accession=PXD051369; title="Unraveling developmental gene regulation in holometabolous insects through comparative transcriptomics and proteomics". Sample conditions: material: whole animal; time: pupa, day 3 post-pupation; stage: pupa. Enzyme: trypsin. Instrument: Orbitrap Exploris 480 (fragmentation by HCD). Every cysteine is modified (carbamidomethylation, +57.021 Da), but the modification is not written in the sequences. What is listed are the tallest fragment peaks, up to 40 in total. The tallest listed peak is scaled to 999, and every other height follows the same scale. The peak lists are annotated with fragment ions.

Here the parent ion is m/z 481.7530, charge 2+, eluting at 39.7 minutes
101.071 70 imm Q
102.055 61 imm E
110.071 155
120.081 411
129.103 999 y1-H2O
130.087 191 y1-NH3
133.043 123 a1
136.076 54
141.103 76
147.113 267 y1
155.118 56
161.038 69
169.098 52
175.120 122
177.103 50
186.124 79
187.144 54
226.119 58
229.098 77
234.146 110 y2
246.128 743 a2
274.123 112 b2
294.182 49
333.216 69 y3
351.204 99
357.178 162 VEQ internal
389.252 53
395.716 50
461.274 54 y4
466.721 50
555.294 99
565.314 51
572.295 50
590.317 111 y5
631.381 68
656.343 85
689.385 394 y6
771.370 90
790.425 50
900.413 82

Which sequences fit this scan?
CIVEQVSK (0.99)